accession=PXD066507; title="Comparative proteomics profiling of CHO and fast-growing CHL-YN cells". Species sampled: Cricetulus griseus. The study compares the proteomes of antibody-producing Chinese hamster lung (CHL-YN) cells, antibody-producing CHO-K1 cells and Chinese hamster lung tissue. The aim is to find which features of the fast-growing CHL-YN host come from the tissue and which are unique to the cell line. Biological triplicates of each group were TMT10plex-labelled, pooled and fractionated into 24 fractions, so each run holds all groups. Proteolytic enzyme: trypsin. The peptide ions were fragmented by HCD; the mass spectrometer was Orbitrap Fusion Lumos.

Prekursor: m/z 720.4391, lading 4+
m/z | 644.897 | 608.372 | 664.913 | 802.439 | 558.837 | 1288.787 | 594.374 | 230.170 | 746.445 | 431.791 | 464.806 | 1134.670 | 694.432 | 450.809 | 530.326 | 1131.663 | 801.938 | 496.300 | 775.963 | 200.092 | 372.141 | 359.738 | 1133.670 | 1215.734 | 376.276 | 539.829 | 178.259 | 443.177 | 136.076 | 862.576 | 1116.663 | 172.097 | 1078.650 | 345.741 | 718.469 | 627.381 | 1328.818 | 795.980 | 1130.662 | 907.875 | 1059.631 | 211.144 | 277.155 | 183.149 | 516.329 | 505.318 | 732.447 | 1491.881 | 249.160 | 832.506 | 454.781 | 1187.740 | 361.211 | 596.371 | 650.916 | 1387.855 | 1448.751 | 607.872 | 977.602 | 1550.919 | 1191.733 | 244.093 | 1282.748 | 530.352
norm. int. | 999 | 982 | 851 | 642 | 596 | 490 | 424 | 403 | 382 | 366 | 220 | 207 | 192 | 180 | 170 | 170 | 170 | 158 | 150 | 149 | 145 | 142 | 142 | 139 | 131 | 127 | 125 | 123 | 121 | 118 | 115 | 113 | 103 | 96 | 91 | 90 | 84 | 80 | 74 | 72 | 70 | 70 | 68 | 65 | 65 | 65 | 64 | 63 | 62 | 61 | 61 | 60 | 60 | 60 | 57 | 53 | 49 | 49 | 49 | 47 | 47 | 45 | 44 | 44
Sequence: (tmt)-MK(tmt)PLMGVIYVPLTDK(tmt)EK(tmt) (confidence 99%)
Bond coverage: 15 of 16
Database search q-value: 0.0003
Fragment matches:
136.08	immonium Y
183.15	internal PL-CO
211.14	internal PL
230.17	tag ion
249.16	internal IY-CO
277.16	internal IY
359.74	b(2)^2+
361.21	b(1)
376.28	y(1)
431.79	y(3)^2+
464.81	b(4)^2+
505.32	y(2)
530.33	b(5)^2+
539.83	y(5)^2+
558.84	b(6)^2+
596.37	y(6)^2+
608.37	b(7)^2+
644.90	y(7)^2+
664.91	b(8)^2+
694.43	y(8)^2+
718.47	b(2)
746.45	b(9)^2+
775.96	y(9)^2+
795.98	b(10)^2+
832.51	y(10)^2+
862.58	y(3)
977.60	y(4)
1078.65	y(5)
1116.66	b(6)
1187.74	a(7)
1191.73	y(6)
1215.73	b(7)
1288.79	y(7)
1328.82	b(8)
1387.86	y(8)
1491.88	b(9)
1550.92	y(9)